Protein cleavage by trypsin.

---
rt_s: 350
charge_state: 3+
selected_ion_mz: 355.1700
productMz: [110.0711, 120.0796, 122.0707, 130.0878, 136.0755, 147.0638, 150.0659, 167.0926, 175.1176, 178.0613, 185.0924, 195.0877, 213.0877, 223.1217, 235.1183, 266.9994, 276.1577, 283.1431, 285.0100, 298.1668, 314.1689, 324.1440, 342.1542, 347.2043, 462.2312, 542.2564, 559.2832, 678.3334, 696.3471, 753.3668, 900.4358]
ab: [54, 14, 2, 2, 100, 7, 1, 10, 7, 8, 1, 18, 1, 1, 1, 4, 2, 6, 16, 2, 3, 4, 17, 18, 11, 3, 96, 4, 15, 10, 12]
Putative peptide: YFGHPDATR (99%)
Elemental formula: C48H66N14O14; Precursor mass error: -0.1 ppm; Backbone bonds with an ion: 7 of 8; Order taken from the database: A7-T8
Assignments: 110.0711 = H immonium, 120.0796 = F immonium, 136.0755 = Y immonium, 167.0926 = internal-GH-CO, 175.1176 = y1, 185.0924 = internal-PD-CO, 195.0877 = internal-GH, 213.0877 = internal-PD, 235.1183 = internal-HP, 283.1431 = a2, 342.1542 = internal-FGH, 347.2043 = y3, 462.2312 = y4, 542.2564 = y5-NH3, 559.2832 = y5, 678.3334 = y6-H2O, 696.3471 = y6, 753.3668 = y7, 900.4358 = y8